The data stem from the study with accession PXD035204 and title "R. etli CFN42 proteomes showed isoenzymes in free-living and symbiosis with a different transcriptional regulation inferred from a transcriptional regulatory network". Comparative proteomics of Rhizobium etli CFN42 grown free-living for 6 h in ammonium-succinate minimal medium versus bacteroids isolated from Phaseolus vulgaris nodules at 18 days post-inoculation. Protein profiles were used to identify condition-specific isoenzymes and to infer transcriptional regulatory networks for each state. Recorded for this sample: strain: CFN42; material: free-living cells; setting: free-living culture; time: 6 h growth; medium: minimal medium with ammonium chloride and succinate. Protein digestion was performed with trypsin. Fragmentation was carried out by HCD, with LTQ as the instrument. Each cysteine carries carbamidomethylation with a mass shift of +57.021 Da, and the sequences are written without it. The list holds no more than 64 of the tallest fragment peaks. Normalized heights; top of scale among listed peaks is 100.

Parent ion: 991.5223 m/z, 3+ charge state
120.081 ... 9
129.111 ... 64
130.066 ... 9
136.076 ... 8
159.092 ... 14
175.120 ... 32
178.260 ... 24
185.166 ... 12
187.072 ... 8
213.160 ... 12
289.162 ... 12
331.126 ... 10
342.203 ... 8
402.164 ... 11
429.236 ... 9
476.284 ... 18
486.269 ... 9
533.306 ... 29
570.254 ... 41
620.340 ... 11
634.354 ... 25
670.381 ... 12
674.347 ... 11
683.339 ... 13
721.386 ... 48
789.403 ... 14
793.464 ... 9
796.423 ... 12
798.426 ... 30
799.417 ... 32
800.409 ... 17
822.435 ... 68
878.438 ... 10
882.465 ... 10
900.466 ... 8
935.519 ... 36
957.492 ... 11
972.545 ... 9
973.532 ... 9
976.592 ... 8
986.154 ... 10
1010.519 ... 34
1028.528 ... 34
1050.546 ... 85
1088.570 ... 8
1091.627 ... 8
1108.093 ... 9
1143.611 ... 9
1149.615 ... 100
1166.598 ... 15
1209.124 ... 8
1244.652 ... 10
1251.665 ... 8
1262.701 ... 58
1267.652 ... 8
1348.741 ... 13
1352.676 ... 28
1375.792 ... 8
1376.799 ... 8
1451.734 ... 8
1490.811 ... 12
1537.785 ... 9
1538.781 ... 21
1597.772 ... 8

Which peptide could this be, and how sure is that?
* IVESLGATEGAPAAGSADIIVDITSTGSTLR (confident, 99%)

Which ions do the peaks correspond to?
175.120 is y1 | 185.166 is a2 | 187.072 is int(EG) | 213.160 is b2 | 331.126 is int(GSAD) | 342.203 is b3 | 429.236 is b4 | 476.284 is y4 | 533.306 is y5 | 634.354 is y6 | 670.381 is b7 | 721.386 is y7 | 822.435 is y8 | 882.465 is b9-H2O | 900.466 is b9 | 935.519 is y9 | 957.492 is b10 | 1010.519 is b11-H2O | 1028.528 is b11 | 1050.546 is y10 | 1149.615 is y11 | 1262.701 is y12 | 1267.652 is b14 | 1375.792 is y13 | 1376.799 is y13 iso1 | 1490.811 is y14 | 1597.772 is b18

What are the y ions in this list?
y1, y4, y5, y6, y7, y8, y9, y10, y11, y12, y13 and y14.

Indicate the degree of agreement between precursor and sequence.
Computed m/z 991.5189, giving +3.4 ppm error.